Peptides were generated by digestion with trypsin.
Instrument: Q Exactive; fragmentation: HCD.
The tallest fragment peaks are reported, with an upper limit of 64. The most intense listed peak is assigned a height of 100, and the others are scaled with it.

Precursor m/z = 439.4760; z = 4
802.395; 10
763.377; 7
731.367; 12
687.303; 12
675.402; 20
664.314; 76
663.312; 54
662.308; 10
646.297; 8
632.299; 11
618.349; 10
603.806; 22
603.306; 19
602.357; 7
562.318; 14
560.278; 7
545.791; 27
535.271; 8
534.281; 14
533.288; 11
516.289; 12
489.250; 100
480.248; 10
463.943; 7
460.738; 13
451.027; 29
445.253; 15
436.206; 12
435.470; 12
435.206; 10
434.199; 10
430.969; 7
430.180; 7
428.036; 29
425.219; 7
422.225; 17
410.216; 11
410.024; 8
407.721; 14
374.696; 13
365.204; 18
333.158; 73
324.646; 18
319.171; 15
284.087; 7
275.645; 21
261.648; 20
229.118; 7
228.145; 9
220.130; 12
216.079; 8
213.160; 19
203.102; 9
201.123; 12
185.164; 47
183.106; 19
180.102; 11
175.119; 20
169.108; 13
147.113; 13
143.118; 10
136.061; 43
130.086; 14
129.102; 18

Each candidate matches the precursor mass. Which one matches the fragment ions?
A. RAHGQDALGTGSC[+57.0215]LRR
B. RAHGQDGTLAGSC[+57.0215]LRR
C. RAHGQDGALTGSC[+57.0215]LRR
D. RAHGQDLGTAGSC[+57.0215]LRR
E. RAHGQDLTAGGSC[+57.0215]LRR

D
Match counts for b and y ions: 11 for A, 11 for B, 11 for C, 13 for D and 11 for E.

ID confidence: firm
Ion assignments:
y1: 175.119
y6^2: 374.696
y7^2: 410.216
y8^2: 460.738
y9^2: 489.250
y10^2: 545.791
y11^2: 603.306
b2: 228.145
b3: 365.204
b3^2: 183.106
b4: 422.225
b5^2: 275.645
b6^2: 333.158
y6-NH3: 731.367
y7-NH3: 802.395
y9-H2O^2: 480.248
b4-NH3^2: 203.102
b6-NH3^2: 324.646
y11^2 iso1: 603.806